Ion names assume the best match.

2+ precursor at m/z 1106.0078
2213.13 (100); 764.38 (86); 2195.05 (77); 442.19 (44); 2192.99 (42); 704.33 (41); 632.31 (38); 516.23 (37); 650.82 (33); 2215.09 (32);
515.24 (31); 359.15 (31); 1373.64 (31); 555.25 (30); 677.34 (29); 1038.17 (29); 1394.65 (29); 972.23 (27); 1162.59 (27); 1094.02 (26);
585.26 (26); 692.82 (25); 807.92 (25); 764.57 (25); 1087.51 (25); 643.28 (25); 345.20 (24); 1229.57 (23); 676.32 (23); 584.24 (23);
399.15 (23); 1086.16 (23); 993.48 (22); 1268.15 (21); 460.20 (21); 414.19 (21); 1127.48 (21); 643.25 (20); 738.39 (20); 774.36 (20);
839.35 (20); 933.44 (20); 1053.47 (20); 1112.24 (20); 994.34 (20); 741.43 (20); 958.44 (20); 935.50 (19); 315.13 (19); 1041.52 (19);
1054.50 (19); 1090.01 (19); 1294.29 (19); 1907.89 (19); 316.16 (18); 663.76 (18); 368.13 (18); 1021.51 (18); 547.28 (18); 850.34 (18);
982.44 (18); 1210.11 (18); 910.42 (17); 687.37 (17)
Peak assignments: {"677.34": "y6", "764.38": "y7", "982.44": "y8", "1053.47": "y9", "359.15": "b4", "704.33": "b7", "1229.57": "b12"}
Sequence: GETAMTINGPWAW(diox)SNIDTSK - 0.35; or anything else - 0.65
Observed mass: 2210.001 Da

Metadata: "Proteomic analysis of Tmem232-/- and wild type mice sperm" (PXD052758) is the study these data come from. The sample analysed here came from Mus musculus. Sample details: material: sperm from caudal epididymis; time: 8 weeks old; multiplexed genotypes: Tmem232 knockout and wild type. Peptides were produced with trypsin as the protease. The measurements were made on timsTOF Pro. Note that fragments of known charge are reported as if singly charged.